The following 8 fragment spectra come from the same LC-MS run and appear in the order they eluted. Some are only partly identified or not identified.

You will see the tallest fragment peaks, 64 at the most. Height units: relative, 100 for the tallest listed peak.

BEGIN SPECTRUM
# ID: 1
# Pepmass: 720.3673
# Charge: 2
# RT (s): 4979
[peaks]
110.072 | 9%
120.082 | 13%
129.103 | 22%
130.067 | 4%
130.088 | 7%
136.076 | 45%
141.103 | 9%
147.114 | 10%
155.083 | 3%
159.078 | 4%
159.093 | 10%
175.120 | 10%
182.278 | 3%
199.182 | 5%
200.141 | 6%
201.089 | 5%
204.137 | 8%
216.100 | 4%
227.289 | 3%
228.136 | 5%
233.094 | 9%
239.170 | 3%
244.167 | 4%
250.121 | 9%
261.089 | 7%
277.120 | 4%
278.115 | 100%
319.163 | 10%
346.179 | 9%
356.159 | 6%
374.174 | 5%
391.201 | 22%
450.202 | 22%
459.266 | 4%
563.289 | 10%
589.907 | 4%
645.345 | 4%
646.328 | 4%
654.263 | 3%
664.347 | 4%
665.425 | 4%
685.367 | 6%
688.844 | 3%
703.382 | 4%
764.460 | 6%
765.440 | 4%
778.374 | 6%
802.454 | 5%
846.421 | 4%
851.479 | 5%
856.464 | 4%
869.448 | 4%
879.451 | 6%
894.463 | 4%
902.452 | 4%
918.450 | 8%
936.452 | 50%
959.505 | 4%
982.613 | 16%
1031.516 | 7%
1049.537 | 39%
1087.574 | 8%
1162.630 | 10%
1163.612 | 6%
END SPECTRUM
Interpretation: YNILGTNTIMD(cam)K
Probability: 75%
Neutral mass: 1438.720 Da
Marked peaks:
- y1-H2O, 129.103
- y1-NH3, 130.088
- Y immonium, 136.076
- y1, 147.114
- GT internal, 159.078
- NI-CO internal, 200.141
- TN internal, 216.100
- NI internal, 228.136
- a2, 250.121
- b2-NH3, 261.089
- b2, 278.115
- y2, 319.163
- b3-NH3, 374.174
- b3, 391.201
- y3, 450.202
- y4, 563.289
- y5-H2O, 646.328
- y6, 778.374
- y8, 936.452
- y9-H2O, 1031.516
- y9, 1049.537
- y10, 1162.630

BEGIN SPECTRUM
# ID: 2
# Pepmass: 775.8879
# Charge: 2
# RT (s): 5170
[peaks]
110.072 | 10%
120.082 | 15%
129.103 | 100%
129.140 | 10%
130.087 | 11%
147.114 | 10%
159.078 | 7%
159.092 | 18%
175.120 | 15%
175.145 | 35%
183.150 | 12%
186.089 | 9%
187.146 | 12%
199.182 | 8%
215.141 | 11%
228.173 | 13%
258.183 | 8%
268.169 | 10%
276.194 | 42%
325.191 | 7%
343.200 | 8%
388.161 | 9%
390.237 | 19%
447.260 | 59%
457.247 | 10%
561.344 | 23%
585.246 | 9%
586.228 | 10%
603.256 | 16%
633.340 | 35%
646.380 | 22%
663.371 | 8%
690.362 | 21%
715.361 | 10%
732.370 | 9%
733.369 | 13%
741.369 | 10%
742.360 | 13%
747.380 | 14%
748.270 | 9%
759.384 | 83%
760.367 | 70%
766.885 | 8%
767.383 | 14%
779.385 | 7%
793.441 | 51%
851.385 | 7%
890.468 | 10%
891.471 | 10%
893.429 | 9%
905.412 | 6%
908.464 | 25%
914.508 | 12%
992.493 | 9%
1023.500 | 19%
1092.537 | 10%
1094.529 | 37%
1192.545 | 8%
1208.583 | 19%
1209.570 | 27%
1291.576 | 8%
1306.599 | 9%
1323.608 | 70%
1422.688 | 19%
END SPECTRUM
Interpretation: KVN(deam)NADDFPNLFR
Probability: 50%
Close rivals: KVNN(deam)ADDFPNLFR (45%)
Positional isomers that this scan does not fully resolve.
Protein's organism: Homo sapiens; Neutral mass: 1549.761 Da
Marked peaks, taking the likeliest candidate:
- F immonium, 120.082
- y1, 175.120
- b2, 228.173
- b3-H2O, 325.191
- b3, 343.200
- b4, 457.247
- y5, 646.380
- prec-H2O 2+, 766.885
- prec-NH3 2+, 767.383
- y6, 793.441
- y7-H2O, 890.468
- y7-H2O iso1, 891.471
- b8, 905.412
- y7, 908.464
- y8, 1023.500
- y9, 1094.529
- y10, 1208.583
- y11-NH3, 1306.599
- y11, 1323.608
- y12, 1422.688

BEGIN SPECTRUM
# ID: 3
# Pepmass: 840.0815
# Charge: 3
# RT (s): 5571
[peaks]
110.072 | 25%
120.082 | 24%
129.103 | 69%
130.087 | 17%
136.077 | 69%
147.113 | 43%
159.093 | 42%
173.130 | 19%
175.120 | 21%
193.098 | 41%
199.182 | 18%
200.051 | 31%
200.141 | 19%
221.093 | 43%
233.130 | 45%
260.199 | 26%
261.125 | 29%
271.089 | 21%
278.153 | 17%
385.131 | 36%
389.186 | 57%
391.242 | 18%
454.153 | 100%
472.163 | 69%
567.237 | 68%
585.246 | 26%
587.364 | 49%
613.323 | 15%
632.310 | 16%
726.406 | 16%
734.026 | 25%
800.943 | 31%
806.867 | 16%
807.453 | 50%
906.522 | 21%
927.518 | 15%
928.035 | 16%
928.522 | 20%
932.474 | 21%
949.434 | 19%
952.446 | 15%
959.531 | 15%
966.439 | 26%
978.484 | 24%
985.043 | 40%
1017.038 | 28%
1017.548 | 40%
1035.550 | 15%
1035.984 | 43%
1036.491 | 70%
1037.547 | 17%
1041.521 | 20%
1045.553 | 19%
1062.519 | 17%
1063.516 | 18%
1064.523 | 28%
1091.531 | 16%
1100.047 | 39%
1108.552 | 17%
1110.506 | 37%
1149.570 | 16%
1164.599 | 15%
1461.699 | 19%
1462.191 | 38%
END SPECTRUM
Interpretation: GYVKDVDDGLQAAEEVGYPVMIK plus a sodium ion in place of a proton (+21.982 Da), site not determined
Probability: 90%
Protein's organism: Homo sapiens; Neutral mass: 2517.223 Da
Marked peaks:
- y1-H2O, 129.103
- y1-NH3, 130.087
- Y immonium, 136.077
- y1, 147.113
- a2, 193.098
- b2, 221.093
- y2, 260.199
- y3, 391.242
- y5, 587.364
- b15 2+, 806.867
- y7, 807.453
- y8, 906.522
- b9, 949.434
- b18 2+, 966.439
- y18 2+, 978.484
- y9-H2O, 1017.548
- y9, 1035.550
- y19 2+, 1035.984
- y19 2+ iso1, 1036.491
- b10, 1062.519
- b10 iso1, 1063.516
- b20 2+, 1064.523
- y20-NH3 2+, 1091.531
- y20 2+, 1100.047
- y21 2+, 1149.570

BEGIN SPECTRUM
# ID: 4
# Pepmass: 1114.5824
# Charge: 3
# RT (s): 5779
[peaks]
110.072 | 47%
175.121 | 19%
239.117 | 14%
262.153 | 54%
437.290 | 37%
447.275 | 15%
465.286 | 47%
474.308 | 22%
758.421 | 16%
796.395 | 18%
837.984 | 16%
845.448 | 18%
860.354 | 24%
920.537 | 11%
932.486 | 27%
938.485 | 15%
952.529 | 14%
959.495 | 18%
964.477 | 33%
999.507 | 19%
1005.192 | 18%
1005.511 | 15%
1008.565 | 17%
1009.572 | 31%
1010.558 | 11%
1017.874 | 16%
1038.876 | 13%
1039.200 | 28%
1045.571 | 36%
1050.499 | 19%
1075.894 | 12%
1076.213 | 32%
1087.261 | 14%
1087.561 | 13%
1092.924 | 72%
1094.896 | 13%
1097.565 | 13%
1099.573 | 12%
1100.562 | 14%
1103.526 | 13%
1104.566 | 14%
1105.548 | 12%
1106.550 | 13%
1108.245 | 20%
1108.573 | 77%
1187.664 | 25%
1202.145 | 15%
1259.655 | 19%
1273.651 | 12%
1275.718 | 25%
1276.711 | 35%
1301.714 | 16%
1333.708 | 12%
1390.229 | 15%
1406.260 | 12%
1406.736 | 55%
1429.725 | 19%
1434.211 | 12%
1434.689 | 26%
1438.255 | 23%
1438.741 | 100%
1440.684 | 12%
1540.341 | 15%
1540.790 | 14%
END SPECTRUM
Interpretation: IITHPNFNGNTLDNDIM(diox)LIKLSSPATLNSR
Probability: 35%
Neutral mass: 3340.725 Da
Marked peaks:
- H immonium, 110.072
- y1, 175.121
- y2, 262.153
- a4, 437.290
- b4-H2O, 447.275
- b4, 465.286
- y7, 758.421
- y8, 845.448
- y9, 932.486
- y27 3+, 1005.511
- y28 3+, 1039.200
- y10, 1045.571
- b10, 1108.573
- b28 2+, 1540.790

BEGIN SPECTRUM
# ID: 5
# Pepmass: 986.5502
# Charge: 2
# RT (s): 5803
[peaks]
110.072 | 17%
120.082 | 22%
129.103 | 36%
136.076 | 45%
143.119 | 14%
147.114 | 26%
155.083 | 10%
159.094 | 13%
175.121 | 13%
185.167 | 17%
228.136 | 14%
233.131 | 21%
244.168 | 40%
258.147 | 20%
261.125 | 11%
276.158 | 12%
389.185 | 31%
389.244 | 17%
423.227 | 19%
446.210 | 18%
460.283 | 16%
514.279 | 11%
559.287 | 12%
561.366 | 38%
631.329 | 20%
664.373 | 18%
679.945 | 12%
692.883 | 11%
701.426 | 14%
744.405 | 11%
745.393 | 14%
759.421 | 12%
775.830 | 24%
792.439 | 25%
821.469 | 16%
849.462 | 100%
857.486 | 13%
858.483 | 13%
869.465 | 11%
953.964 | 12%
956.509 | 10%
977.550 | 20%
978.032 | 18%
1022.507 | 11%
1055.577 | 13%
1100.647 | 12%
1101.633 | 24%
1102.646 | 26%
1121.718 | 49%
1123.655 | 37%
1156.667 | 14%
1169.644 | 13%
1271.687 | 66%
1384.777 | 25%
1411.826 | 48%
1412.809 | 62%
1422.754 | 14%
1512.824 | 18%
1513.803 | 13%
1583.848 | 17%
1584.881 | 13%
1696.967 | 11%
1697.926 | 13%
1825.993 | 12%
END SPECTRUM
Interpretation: VEGRPGAS(-h2o)LPPLDLQALEK
Probability: 20%
Close rivals: VE(-h2o)GRPGASLPPLDLQALEK (20%)
Positional isomers that this scan does not fully resolve.
Neutral mass: 1971.086 Da
Marked peaks, taking the likeliest candidate:
- y1-H2O, 129.103
- y1, 147.114
- a3, 258.147
- y2, 276.158
- y3, 389.244
- PPLD internal, 423.227
- y4, 460.283
- PPLDLQ internal, 664.373
- b14 2+, 692.883
- y6, 701.426
- b16 2+, 792.439
- a9, 821.469
- b9, 849.462
- prec-H2O 2+, 977.550
- prec-NH3 2+, 978.032
- y10, 1123.655
- b12, 1156.667
- b13, 1271.687
- b14, 1384.777
- b15, 1512.824
- b16, 1583.848
- b17, 1696.967
- b18, 1825.993

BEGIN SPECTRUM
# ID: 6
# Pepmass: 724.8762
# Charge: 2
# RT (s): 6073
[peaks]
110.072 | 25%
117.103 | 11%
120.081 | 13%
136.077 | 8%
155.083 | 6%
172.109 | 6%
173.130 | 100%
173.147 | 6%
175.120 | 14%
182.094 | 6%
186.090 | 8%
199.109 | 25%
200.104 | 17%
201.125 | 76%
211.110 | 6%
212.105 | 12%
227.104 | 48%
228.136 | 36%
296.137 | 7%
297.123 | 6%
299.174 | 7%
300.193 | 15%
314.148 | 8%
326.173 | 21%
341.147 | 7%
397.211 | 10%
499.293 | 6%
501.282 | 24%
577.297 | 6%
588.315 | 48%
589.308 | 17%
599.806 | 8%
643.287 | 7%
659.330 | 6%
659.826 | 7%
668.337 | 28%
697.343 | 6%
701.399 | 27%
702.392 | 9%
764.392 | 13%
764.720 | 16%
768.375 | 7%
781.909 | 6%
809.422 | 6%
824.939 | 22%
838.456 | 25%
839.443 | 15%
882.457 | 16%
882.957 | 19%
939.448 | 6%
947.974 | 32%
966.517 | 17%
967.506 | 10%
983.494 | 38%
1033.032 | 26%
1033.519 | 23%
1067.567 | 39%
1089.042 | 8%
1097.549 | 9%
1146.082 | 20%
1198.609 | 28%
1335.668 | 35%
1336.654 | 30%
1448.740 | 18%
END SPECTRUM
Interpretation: IHMTQHISPTQR
Probability: 99%
PTMs: none; Formula: C61H101N21O18S; Calculated mass: 1447.7354 Da; Error: +1.7 ppm; Explained intensity: 28%; Backbone bonds with an ion: 9 of 11; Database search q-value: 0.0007; Protein's organism: Homo sapiens; Neutral mass: 1447.738 Da
Marked peaks:
- H immonium, 110.072
- y1, 175.120
- y4, 501.282
- y5, 588.315
- y10 2+, 599.806
- y11-H2O 2+, 659.330
- y11-NH3 2+, 659.826
- y11 2+, 668.337
- y6, 701.399
- y7, 838.456
- y8, 966.517
- y9, 1067.567
- y10, 1198.609
- y11, 1335.668

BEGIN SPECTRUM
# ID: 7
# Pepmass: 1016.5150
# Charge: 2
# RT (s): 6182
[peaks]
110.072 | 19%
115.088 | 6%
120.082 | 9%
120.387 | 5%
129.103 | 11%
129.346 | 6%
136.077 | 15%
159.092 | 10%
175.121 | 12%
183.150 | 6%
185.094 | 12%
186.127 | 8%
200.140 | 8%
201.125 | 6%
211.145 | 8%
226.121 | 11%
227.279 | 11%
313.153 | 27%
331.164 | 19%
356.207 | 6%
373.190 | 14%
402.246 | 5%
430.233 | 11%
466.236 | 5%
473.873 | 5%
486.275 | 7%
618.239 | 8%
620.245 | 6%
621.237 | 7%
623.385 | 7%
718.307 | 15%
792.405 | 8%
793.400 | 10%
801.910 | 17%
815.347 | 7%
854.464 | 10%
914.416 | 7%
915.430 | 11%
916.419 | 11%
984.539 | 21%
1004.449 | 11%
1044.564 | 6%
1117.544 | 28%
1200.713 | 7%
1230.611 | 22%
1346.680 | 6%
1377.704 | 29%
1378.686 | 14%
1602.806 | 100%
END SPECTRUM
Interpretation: TTQVPQFILD(-h2o)DFIQNDR
Probability: 45%
Close rivals: TTQVPQFILDD(-h2o)FIQNDR (45%)
Positional isomers that this scan does not fully resolve.
Protein's organism: Homo sapiens; Neutral mass: 2031.015 Da
Marked peaks, taking the likeliest candidate:
- F immonium, 120.082
- y1, 175.121
- b2-H2O, 185.094
- PQ internal, 226.121
- b3-H2O, 313.153
- b3, 331.164
- PQF internal, 373.190
- b4, 430.233
- PQFI internal, 486.275
- y6, 792.405
- y13-NH3 2+, 793.400
- y13 2+, 801.910
- y8, 1004.449
- y9, 1117.544
- y10, 1230.611
- y11, 1377.704
- y13, 1602.806

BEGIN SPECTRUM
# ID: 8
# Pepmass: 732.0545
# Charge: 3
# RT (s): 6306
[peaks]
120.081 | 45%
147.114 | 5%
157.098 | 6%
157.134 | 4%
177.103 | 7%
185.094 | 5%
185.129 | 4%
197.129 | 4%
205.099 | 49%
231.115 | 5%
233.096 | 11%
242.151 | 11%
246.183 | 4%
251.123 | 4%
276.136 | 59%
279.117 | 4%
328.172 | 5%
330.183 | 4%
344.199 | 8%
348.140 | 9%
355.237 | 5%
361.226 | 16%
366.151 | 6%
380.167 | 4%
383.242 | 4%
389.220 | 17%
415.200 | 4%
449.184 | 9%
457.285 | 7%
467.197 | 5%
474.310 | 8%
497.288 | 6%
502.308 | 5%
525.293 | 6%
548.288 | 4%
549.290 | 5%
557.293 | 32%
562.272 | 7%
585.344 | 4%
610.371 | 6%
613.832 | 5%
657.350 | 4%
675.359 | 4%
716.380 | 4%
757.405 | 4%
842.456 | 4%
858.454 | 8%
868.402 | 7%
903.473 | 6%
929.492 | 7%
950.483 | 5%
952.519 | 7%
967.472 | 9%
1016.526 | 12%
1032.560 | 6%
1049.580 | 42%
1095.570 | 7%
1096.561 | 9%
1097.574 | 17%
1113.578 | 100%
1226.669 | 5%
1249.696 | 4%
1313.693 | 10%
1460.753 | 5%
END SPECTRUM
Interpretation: none found
Neutral mass: 2193.142 Da

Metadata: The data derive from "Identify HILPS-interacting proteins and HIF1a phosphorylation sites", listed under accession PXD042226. Sample organism: Homo sapiens. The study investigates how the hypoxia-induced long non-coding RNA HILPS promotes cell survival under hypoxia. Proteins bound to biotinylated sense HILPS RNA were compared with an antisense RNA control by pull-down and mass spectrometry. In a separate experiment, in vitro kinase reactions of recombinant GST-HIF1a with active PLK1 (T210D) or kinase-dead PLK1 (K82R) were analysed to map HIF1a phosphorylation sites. Experimental condition: material: RNA pull-down eluate; treatment: bait: biotinylated sense HILPS RNA. The sample was digested using trypsin. The spectra come from Q Exactive, and fragmentation was by HCD.